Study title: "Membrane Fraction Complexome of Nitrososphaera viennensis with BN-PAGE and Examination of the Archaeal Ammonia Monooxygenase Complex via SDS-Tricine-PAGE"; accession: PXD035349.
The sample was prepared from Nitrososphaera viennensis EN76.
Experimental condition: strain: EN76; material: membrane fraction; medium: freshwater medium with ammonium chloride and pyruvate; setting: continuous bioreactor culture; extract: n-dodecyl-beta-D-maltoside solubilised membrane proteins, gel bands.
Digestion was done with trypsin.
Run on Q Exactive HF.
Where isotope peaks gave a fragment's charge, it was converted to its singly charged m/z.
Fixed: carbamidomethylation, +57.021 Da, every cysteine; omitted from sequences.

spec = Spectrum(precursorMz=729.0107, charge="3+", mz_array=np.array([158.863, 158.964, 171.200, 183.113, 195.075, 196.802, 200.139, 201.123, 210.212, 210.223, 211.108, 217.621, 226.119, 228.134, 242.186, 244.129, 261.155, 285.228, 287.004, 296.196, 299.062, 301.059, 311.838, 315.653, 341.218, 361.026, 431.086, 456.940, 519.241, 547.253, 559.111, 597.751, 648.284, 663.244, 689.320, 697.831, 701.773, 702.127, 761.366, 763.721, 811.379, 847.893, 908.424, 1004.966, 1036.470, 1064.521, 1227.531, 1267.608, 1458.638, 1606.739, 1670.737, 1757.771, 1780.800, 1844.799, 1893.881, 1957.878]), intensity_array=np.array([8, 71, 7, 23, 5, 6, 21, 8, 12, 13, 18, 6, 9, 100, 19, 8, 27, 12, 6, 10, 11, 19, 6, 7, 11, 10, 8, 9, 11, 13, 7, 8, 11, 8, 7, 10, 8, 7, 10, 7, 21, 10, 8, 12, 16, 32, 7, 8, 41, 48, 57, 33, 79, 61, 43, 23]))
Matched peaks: IS-H2O internal (183.113), a2 (200.139), IS internal (201.123), b2-NH3 (211.108), b2 (228.134), y2-NH3 (244.129), y2 (261.155), b3 (341.218), y4 (519.241), y5 (648.284), y6 (761.366), y7 (908.424), y17²⁺ (1036.470), y13-CH4SO (1606.739), y13 (1670.737), y14 (1757.771), y15-CH4SO (1780.800), y15 (1844.799), y16-CH4SO (1893.881), y16 (1957.878)
Assignment: INISSPDQM(ox)KM(ox)FLEEENK
Confidence in the match: confident, 99%
Mods: oxidation on M9 and oxidation on M11
Bonds covered: 10 of 17
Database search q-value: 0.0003
Source protein: Archaeal thermosome (thsA, A0A060HVX6)
Species: Nitrososphaera viennensis
Precursor neutral mass: 2184.010 Da